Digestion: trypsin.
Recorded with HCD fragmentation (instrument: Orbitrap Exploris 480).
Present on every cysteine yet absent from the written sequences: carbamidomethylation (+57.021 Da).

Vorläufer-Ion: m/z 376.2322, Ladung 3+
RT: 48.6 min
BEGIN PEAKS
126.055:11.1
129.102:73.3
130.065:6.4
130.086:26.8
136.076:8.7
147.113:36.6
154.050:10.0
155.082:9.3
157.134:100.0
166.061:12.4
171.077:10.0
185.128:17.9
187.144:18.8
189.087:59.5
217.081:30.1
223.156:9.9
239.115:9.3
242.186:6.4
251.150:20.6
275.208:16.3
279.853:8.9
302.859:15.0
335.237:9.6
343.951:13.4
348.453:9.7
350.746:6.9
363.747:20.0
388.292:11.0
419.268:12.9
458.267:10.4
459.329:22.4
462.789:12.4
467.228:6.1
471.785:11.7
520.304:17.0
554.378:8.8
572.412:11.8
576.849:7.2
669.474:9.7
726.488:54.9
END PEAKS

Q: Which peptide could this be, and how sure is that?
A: AISEGPLALKK
Assignment confidence: firm
Next best: none

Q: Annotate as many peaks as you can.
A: 129.102 (y1-H2O), 130.086 (y1-NH3), 147.113 (y1), 155.082 (internal GP), 157.134 (a2), 185.128 (b2), 189.087 (internal SE-CO), 217.081 (internal SE), 242.186 (internal LK), 275.208 (y2), 335.237 (y6++), 363.747 (y7++), 388.292 (y3), 459.329 (y4), 471.785 (y9++), 572.412 (y5), 726.488 (y7)

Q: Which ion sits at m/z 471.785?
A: The annotation at m/z 471.785 is y9++, which stands for the last 9 residues (SEGPLALKK), charge 2+.

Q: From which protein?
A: Pre-mRNA 3' end processing protein WDR33-like isoform X1 (LOC113492866, A0A7E5VDM2), residues 569 to 579.

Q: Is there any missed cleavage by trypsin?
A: Count: 1. Location: after K10.